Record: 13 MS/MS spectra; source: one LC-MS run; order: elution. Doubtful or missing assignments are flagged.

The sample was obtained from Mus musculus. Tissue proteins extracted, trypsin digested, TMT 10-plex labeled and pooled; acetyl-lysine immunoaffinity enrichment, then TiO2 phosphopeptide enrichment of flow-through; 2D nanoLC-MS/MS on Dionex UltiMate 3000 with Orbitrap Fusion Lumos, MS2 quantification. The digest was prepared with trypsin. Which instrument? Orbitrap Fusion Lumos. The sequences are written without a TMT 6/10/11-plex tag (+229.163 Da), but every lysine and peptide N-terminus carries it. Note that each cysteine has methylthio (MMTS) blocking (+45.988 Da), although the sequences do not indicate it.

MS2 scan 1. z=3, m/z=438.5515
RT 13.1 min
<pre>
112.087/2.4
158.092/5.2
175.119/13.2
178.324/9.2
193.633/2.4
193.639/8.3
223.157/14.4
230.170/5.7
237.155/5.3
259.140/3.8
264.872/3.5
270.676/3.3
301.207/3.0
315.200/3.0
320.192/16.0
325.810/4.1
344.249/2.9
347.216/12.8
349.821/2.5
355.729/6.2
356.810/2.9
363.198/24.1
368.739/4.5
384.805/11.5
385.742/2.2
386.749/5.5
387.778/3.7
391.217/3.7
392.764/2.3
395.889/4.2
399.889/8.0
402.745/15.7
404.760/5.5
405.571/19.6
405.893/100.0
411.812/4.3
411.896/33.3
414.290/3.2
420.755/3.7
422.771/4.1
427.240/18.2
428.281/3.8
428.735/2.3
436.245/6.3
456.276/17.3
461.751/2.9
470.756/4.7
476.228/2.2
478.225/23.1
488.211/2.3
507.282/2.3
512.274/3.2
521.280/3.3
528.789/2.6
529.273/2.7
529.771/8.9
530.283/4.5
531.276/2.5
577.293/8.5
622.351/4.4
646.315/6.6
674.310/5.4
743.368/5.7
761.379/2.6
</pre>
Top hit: RSPS[+79.9663]VDSTR (fairly confident)
Precursor mass error: -1.0 ppm | Source protein: Splicing regulator ARVCF (Arvcf, P98203) | Taxon: Mus musculus | Order taken from the database: P3-S4, S7-T8
Annotation:
| m/z | ion |
|---|---|
| 112.087 | imm R-NH3 |
| 158.092 | y1-NH3 |
| 175.119 | y1 |
| 193.639 | b1^2 |
| 230.170 | intact tag |
| 237.155 | b2^2 |
| 259.140 | y2-NH3 |
| 320.192 | b4-H3PO4^2 |
| 363.198 | y3 |
| 405.893 | precursor-H3PO4^3 |
| 427.240 | b6-H3PO4^2 |
| 456.276 | b2-NH3 |
| 470.756 | b7-H3PO4^2 |
| 476.228 | b6^2 |
| 478.225 | y4 |
| 521.280 | b8-H3PO4^2 |
| 577.293 | y5 |
| 646.315 | y6-H3PO4 |
| 743.368 | y7-H3PO4 |

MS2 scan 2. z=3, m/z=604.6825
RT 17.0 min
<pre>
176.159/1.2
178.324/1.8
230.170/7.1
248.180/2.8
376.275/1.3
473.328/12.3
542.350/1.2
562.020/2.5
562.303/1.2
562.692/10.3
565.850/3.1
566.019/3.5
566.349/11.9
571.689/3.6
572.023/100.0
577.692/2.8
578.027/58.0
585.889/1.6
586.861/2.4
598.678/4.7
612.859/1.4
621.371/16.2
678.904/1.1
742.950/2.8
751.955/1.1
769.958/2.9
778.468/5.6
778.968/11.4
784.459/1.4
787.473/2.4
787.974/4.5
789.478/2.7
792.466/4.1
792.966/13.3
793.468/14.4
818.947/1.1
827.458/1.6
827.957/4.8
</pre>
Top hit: SASSPKRS[+79.9663]PK (fairly confident)
Precursor mass error: -1.0 ppm | Source protein: Nascent polypeptide-associated complex subunit alpha, muscle-specific form (Naca, P70670) | Taxon: Mus musculus | Order taken from the database: S1-S4, P5-R7
Annotation:
| m/z | ion |
|---|---|
| 230.170 | intact tag |
| 376.275 | y1 |
| 473.328 | y2 |
| 542.350 | y3-H3PO4 |
| 562.303 | b4 |
| 572.023 | precursor-H3PO4^3 |
| 586.861 | b7^2 |
| 598.678 | precursor-H2O^3 |
| 621.371 | b8-H3PO4^2 |

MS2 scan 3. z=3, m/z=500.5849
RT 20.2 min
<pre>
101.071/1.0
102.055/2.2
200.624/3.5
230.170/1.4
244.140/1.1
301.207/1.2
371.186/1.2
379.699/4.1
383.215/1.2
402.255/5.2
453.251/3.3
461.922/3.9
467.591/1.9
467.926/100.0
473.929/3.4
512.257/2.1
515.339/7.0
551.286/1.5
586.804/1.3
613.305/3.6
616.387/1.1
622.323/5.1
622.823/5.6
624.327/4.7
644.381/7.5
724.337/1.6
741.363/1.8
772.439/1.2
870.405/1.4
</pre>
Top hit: ATLEQTERS[+79.9663]R (fairly confident)
Precursor mass error: -1.0 ppm | Order taken from the database: T6-R10
Annotation:
| m/z | ion |
|---|---|
| 101.071 | imm Q |
| 102.055 | imm E |
| 200.624 | y3-H3PO4^2 |
| 230.170 | intact tag |
| 244.140 | y2-H3PO4 |
| 301.207 | b1 |
| 379.699 | y6-H3PO4^2 |
| 402.255 | b2 |
| 467.926 | precursor-H3PO4^3 |
| 515.339 | b3 |
| 551.286 | y9-H3PO4^2 |
| 616.387 | a4 |
| 644.381 | b4 |
| 772.439 | b5 |

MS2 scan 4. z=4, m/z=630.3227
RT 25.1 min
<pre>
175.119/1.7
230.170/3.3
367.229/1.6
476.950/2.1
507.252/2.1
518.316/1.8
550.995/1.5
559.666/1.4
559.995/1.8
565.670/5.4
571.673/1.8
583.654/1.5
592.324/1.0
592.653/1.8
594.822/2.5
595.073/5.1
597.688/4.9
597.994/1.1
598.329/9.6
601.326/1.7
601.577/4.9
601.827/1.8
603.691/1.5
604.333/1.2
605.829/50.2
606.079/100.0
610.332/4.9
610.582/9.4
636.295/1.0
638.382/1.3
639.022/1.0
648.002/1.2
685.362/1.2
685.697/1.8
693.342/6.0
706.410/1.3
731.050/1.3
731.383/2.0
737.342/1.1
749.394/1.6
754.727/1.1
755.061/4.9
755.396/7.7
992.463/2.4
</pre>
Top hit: HLGTLQRPAS[+79.9663]RPGTTETSSGR (fairly confident)
Precursor mass error: -1.4 ppm | Source protein: Vinexin (Sorbs3, Q9R1Z8) | Taxon: Mus musculus | Order taken from the database: L2-T4, L5-R7, P8-R11, P12-T14, T17-G20
Annotation:
| m/z | ion |
|---|---|
| 175.119 | y1 |
| 230.170 | intact tag |
| 367.229 | b1 |
| 507.252 | y5 |
| 518.316 | b7^2 |
| 605.829 | precursor-H3PO4^4 |
| 606.079 | precursor-H3PO4^4 iso1 |
| 636.295 | y6 |
| 638.382 | b4 |
| 693.342 | y14-H3PO4^2 |
| 737.342 | y7 |
| 755.396 | b11-NH3^2 |
| 992.463 | y10 |

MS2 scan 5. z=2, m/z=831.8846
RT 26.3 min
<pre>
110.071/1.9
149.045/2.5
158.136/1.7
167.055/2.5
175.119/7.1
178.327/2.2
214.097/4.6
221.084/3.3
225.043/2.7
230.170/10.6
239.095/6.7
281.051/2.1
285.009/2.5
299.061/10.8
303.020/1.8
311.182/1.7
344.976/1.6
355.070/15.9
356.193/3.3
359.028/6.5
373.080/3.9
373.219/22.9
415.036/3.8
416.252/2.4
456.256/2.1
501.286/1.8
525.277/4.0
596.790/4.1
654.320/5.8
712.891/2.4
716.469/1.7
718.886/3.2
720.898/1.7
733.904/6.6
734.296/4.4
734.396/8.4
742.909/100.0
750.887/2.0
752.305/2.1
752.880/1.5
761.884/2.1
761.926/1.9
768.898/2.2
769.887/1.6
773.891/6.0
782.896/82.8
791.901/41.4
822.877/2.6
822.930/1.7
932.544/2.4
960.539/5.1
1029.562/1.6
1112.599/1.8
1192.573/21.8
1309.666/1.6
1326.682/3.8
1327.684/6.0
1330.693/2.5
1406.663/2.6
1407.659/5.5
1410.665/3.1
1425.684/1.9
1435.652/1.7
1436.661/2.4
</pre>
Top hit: EKDECT[+79.9663]PTR (confident)
Precursor mass error: -0.8 ppm | Source protein: U2 snRNP-associated SURP motif-containing protein (U2surp, Q6NV83) | Taxon: Mus musculus | Order taken from the database: E1-K2, D3-E4, C5-T6, P7-T8
Annotation:
| m/z | ion |
|---|---|
| 175.119 | y1 |
| 230.170 | intact tag |
| 356.193 | y3-NH3 |
| 373.219 | y3 |
| 456.256 | y4-H3PO4 |
| 596.790 | b6-H3PO4^2 |
| 716.469 | b2 |
| 734.296 | y6-H3PO4 |
| 782.896 | precursor-H3PO4^2 |
| 822.877 | precursor-H2O^2 |
| 932.544 | a4 |
| 960.539 | b4 |
| 1192.573 | b6-H3PO4 |

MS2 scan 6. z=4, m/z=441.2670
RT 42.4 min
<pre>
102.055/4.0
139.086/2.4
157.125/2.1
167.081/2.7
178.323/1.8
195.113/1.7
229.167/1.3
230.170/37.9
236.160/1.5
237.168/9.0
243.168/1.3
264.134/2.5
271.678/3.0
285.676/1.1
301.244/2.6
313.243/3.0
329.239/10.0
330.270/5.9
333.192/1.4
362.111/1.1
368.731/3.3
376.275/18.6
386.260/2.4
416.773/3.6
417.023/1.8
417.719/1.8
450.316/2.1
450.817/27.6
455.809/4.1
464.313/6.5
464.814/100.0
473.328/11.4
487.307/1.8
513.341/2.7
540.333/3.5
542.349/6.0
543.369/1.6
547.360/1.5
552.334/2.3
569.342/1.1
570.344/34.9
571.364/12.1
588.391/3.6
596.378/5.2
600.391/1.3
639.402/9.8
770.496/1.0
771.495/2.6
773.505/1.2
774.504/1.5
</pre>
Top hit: VLEKPPS[+79.9663]PK (confident)
Precursor mass error: -1.2 ppm | Source protein: Junctophilin-1 (Jph1, Q9ET80) | Taxon: Mus musculus | Order taken from the database: L2-E3, P6-S7
Annotation:
| m/z | ion |
|---|---|
| 102.055 | imm E |
| 195.113 | int(PP) |
| 230.170 | intact tag |
| 237.168 | y2^2 |
| 271.678 | y3-H3PO4^2 |
| 301.244 | a1 |
| 329.239 | b1 |
| 362.111 | int(PPS[+79.9663]) |
| 368.731 | y5-H3PO4^2 |
| 376.275 | y1 |
| 416.773 | precursor-H3PO4^4 |
| 417.023 | precursor-H3PO4^4 iso1 |
| 417.719 | y5^2 |
| 455.809 | b4-H2O^2 |
| 464.814 | b4^2 |
| 473.328 | y2 |
| 487.307 | int(EK) |
| 513.341 | b5^2 |
| 542.349 | y3-H3PO4 |
| 543.369 | a3 |
| 547.360 | y6-H3PO4^2 |
| 571.364 | b3 |
| 596.378 | b7-H3PO4^2 |
| 600.391 | int(LEK) |
| 639.402 | y4-H3PO4 |

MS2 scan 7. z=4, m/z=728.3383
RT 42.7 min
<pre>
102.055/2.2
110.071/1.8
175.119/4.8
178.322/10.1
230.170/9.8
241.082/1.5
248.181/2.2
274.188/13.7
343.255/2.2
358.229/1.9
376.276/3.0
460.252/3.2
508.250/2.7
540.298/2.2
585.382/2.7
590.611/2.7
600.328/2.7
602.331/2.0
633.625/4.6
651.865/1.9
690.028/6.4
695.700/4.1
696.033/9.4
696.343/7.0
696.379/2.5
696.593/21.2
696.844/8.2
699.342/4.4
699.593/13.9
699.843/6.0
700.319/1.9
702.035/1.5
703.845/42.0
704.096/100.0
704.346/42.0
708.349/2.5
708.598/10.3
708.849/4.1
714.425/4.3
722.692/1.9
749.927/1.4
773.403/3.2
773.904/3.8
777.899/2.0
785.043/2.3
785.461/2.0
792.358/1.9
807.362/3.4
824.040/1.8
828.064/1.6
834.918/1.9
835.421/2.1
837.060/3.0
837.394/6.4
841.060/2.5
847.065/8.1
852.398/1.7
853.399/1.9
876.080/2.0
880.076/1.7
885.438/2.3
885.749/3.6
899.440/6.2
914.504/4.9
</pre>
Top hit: LLEEAEERPEEGGEQSS[+79.9663]RDGEVR (tentative) / LLEEAEERPEEGGEQS[+79.9663]SRDGEVR (tentative)
Source protein: A-kinase anchor protein 9 (Akap9, Q70FJ1) | Taxon: Mus musculus
Annotation (first sequence):
| m/z | ion |
|---|---|
| 102.055 | imm E |
| 175.119 | y1 |
| 230.170 | intact tag |
| 274.188 | y2 |
| 343.255 | b1 |
| 460.252 | y4 |
| 508.250 | y9-H3PO4^2 |
| 585.382 | b3 |
| 600.328 | b8^2 |
| 703.845 | precursor-H3PO4^4 |
| 704.096 | precursor-H3PO4^4 iso1 |
| 704.346 | precursor-H3PO4^4 iso2 |
| 714.425 | b4 |
| 777.899 | b11^2 |
| 785.461 | b5 |
| 807.362 | y15-H3PO4^2 |
| 834.918 | b13^2 |
| 835.421 | b13^2 iso1 |
| 899.440 | b14^2 |
| 914.504 | b6 |

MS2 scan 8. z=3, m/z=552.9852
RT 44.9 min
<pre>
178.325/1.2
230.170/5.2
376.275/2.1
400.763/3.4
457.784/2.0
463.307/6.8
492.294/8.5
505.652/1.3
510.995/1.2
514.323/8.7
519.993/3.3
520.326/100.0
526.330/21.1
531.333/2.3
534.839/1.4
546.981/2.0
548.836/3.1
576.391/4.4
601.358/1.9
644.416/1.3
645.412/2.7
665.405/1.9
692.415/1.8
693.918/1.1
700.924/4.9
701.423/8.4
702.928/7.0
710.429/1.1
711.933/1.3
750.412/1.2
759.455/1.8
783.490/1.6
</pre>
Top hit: TLSLRNS[+79.9663]ISK (confident)
Precursor mass error: -2.4 ppm | Source protein: Signal-induced proliferation-associated protein 1 (Sipa1, P46062) | Taxon: Mus musculus | Order taken from the database: T1-S3
Annotation:
| m/z | ion |
|---|---|
| 230.170 | intact tag |
| 376.275 | y1 |
| 400.763 | b5^2 |
| 457.784 | b6^2 |
| 463.307 | y2 |
| 492.294 | b7-H3PO4^2 |
| 520.326 | precursor-H3PO4^3 |
| 531.333 | b3 |
| 546.981 | precursor-H2O^3 |
| 548.836 | b8-H3PO4^2 |
| 576.391 | y3 |
| 644.416 | b4 |
| 645.412 | y4-H3PO4 |
| 759.455 | y5-H3PO4 |
| 783.490 | b5-NH3 |

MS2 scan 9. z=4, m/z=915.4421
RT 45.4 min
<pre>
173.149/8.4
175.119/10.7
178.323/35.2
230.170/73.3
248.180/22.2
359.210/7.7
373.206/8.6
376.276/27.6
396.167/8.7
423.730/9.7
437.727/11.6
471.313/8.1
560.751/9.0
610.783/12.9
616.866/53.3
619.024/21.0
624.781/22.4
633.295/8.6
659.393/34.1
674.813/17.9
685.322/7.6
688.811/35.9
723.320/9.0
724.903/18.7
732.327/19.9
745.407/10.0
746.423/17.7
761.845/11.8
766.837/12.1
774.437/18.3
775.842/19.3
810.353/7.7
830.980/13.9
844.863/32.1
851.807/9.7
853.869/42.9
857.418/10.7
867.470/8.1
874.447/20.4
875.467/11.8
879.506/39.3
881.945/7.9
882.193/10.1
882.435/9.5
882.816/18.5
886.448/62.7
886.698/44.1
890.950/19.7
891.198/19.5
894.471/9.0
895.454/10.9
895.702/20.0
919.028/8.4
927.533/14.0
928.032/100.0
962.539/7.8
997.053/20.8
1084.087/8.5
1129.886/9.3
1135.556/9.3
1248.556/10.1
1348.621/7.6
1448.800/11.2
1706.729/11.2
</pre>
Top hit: TREEEPCQQSSSS[+79.9663]PPLVTDKESPGEK (tentative) / TREEEPCQQSSS[+79.9663]SPPLVTDKESPGEK (doubtful) / TREEEPCQQSS[+79.9663]SSPPLVTDKESPGEK (doubtful) / TREEEPCQQS[+79.9663]SSSPPLVTDKESPGEK (doubtful)
Annotation (first sequence):
| m/z | ion |
|---|---|
| 230.170 | intact tag |
| 373.206 | b4^2 |
| 376.276 | y1 |
| 437.727 | b5^2 |
| 560.751 | b7^2 |
| 616.866 | y7^2 |
| 619.024 | y13^3 |
| 624.781 | b8^2 |
| 659.393 | y4 |
| 688.811 | b9^2 |
| 723.320 | b10-H2O^2 |
| 724.903 | y9^2 |
| 732.327 | b10^2 |
| 745.407 | b4 |
| 746.423 | y5 |
| 766.837 | b11-H2O^2 |
| 774.437 | y10^2 |
| 775.842 | b11^2 |
| 810.353 | b12-H2O^2 |
| 830.980 | y11^2 |
| 853.869 | b13-H3PO4^2 |
| 857.418 | b5-NH3 |
| 874.447 | b5 |
| 875.467 | y6 |
| 879.506 | y12^2 |
| 890.950 | precursor-H3PO4^4 |
| 891.198 | precursor-H3PO4^4 iso1 |
| 919.028 | y13-H2O^2 |
| 928.032 | y13^2 |
| 962.539 | y14-H3PO4^2 |
| 1248.556 | b8 |
| 1448.800 | y9 |
| 1706.729 | b13-H3PO4 |

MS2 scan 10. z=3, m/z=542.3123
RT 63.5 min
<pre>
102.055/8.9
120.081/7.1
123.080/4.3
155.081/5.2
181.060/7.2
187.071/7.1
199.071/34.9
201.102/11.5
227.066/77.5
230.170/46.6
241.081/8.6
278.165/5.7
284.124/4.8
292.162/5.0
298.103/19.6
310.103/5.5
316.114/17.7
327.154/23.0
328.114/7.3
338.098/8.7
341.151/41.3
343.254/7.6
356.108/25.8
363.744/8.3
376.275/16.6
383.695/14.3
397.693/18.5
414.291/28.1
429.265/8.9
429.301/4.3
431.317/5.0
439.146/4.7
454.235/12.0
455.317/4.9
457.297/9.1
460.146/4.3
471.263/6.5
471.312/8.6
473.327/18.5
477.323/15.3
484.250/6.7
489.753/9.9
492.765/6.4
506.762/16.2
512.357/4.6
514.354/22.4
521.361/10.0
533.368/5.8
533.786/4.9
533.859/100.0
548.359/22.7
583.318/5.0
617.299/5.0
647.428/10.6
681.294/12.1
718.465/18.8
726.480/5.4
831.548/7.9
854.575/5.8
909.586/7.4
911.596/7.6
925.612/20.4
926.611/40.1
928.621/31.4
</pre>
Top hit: S[+79.9663]FHILAVATK (confident)
Precursor mass error: -0.3 ppm | Source protein: Nucleoporin SEH1 (Seh1l, Q8R2U0) | Taxon: Mus musculus | Order taken from the database: S1-H3
Annotation:
| m/z | ion |
|---|---|
| 120.081 | imm F |
| 230.170 | intact tag |
| 292.162 | b3-H3PO4^2 |
| 341.151 | b3^2 |
| 376.275 | y1 |
| 397.693 | b4^2 |
| 454.235 | b5^2 |
| 477.323 | y2 |
| 489.753 | b6^2 |
| 548.359 | y3 |
| 583.318 | b3-H3PO4 |
| 647.428 | y4 |
| 681.294 | b3 |
| 718.465 | y5 |
| 831.548 | y6 |

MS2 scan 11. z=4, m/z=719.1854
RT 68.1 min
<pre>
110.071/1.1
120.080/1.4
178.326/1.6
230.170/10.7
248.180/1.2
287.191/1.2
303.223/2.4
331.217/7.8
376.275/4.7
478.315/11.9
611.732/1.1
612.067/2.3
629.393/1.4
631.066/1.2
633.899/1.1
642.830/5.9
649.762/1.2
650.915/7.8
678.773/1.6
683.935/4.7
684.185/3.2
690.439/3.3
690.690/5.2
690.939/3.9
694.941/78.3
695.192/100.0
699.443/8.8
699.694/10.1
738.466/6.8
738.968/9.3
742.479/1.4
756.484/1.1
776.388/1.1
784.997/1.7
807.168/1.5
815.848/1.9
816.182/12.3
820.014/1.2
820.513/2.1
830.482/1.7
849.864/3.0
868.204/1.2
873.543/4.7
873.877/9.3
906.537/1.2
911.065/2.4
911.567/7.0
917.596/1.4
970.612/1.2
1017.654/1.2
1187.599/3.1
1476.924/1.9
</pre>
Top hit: TPTTLSIKPLGAIS[+79.9663]PVLNRK (fairly confident)
Precursor mass error: +0.0 ppm | Source protein: PDZ domain-containing protein 8 (Pdzd8, B9EJ80) | Taxon: Mus musculus | Order taken from the database: P2-S6, I7-K8, L10-A12, I13-S14, P15-R19
Annotation:
| m/z | ion |
|---|---|
| 230.170 | intact tag |
| 303.223 | a1 |
| 331.217 | b1 |
| 376.275 | y1 |
| 478.315 | y6^2 |
| 629.393 | y3-NH3 |
| 650.915 | b8^2 |
| 690.439 | b9-H2O^2 |
| 690.939 | b9-H2O^2 iso1 |
| 699.443 | b9^2 |
| 738.466 | y12-H3PO4^2 |
| 738.968 | y12-H3PO4^2 iso1 |
| 742.479 | y4-NH3 |
| 820.014 | b12^2 |
| 820.513 | b12^2 iso1 |
| 830.482 | b6 |
| 911.065 | b14-H3PO4^2 |

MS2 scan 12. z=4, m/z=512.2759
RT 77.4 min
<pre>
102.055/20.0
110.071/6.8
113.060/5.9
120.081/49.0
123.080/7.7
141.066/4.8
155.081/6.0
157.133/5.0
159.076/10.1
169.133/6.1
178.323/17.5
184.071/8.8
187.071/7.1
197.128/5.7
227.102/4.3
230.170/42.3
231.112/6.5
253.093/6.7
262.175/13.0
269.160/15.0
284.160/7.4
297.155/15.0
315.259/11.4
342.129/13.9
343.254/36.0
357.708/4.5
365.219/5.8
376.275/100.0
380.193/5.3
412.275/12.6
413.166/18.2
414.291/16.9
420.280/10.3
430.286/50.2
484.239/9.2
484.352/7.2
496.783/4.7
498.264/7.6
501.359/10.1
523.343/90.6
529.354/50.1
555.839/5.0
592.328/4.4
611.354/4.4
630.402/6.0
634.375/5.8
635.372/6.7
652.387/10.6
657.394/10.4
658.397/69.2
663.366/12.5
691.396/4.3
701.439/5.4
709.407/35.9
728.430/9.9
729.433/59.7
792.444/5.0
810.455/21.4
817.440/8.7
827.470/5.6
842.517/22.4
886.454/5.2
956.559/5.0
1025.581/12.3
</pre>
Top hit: LSVEALNS[+79.9663]LTGEFK (confident)
Precursor mass error: -5.2 ppm | Source protein: Creatine kinase M-type (Ckm, P07310) | Taxon: Mus musculus | Order taken from the database: S8-L9
Annotation:
| m/z | ion |
|---|---|
| 102.055 | imm E |
| 120.081 | imm F |
| 141.066 | int(TG-H2O) |
| 159.076 | int(TG) |
| 187.071 | int(GE) |
| 230.170 | intact tag |
| 262.175 | y2^2 |
| 315.259 | a1 |
| 343.254 | b1 |
| 376.275 | y1 |
| 380.193 | y11^4 |
| 412.275 | b2-H2O |
| 430.286 | b2 |
| 496.783 | y7-H3PO4^2 |
| 501.359 | a3 |
| 523.343 | y2 |
| 529.354 | b3 |
| 630.402 | a4 |
| 634.375 | y3-H2O |
| 652.387 | y3 |
| 658.397 | b4 |
| 691.396 | y4-H2O |
| 701.439 | a5 |
| 709.407 | y4 |
| 729.433 | b5 |
| 792.444 | y5-H2O |
| 810.455 | y5 |
| 842.517 | b6 |
| 956.559 | b7 |
| 1025.581 | b8-H3PO4 |

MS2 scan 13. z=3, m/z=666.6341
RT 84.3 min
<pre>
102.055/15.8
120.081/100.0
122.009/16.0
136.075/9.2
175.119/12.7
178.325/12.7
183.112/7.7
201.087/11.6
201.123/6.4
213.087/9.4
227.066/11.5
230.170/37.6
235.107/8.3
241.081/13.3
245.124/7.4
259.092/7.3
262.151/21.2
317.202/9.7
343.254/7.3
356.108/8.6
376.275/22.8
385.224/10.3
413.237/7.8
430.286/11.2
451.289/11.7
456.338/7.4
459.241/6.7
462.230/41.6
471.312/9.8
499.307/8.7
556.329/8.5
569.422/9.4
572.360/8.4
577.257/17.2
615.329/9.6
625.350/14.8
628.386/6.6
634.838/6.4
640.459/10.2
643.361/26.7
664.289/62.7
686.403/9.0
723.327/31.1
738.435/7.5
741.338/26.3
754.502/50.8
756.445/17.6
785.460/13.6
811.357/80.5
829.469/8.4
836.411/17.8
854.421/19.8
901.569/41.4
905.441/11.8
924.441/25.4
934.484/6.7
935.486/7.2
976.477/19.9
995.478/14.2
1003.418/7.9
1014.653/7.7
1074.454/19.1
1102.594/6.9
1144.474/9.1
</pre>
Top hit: SLS[+79.9663]GSLCALFSDAESR (confident)
Precursor mass error: -1.7 ppm | Source protein: Isoform 2 of Translation initiation factor eIF2B subunit delta (Eif2b4, Q61749-2) | Taxon: Mus musculus | Order taken from the database: S3-S5, A13-E14
Annotation:
| m/z | ion |
|---|---|
| 102.055 | imm E |
| 120.081 | imm F |
| 175.119 | y1 |
| 183.112 | int(SL-H2O) |
| 201.087 | int(AE) |
| 201.123 | int(SL) |
| 230.170 | intact tag |
| 235.107 | int(FS) |
| 245.124 | y2-NH3 |
| 262.151 | y2 |
| 317.202 | b1 |
| 430.286 | b2 |
| 462.230 | y4 |
| 499.307 | b3-H3PO4 |
| 556.329 | b4-H3PO4 |
| 577.257 | y5 |
| 643.361 | b5-H3PO4 |
| 664.289 | y6 |
| 723.327 | b5-H2O |
| 741.338 | b5 |
| 756.445 | b6-H3PO4 |
| 811.357 | y7 |
| 836.411 | b6-H2O |
| 854.421 | b6 |
| 905.441 | b7-H3PO4 |
| 924.441 | y8 |
| 976.477 | b8-H3PO4 |
| 995.478 | y9 |
| 1003.418 | b7 |
| 1074.454 | b8 |
| 1144.474 | y10 |